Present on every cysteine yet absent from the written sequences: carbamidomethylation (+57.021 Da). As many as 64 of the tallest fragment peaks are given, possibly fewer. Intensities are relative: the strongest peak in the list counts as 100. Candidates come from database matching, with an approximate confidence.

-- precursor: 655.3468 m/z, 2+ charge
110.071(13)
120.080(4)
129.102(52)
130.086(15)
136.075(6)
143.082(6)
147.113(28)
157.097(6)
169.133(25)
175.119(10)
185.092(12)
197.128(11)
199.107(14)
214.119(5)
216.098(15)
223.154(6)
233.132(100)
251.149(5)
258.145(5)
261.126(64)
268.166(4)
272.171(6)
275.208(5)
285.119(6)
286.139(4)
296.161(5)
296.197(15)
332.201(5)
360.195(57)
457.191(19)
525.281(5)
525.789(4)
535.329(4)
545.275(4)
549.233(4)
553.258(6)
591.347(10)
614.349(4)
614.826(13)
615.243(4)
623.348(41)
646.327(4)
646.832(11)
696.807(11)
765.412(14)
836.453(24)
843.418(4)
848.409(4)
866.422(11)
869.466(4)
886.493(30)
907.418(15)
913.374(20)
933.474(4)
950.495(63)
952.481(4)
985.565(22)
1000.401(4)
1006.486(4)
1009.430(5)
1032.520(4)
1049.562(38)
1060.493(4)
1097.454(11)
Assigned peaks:
| m/z | ion |
|---|---|
| 233.13 | a2 |
| 261.13 | b2 |
| 950.50 | y8 |
| 360.20 | b3 |
| 129.10 | y1-H2O |
| 623.35 | precursor-CH4SO(2+) |
| 1049.56 | y9 |
| 886.49 | y8-CH4SO |
| 147.11 | y1 |
| 836.45 | y7 |
| 985.57 | y9-CH4SO |
| 130.09 | y1-NH3 |
| 296.20 | b3-CH4SO |
| 765.41 | y6 |
| 197.13 | b2-CH4SO |
| 646.83 | precursor-NH3(2+) |
| 214.12 | internal VN |
| 275.21 | y2 |
| 525.28 | y9(2+) |
| 332.20 | a3 |
| 535.33 | y4 |
| 933.47 | y8-NH3 |
| 545.28 | b5 |
| 646.33 | b6 |
Top candidate: M(ox)LVNATEM(ox)LKK (confidence 0.99)
Mods: oxidation on M1 and oxidation on M8
Chemical formula: C55H100N14O18S2
Share of listed intensity explained: 66%
Bond coverage: 8 of 10
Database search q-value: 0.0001

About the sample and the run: Proteins were subjected to digestion with trypsin.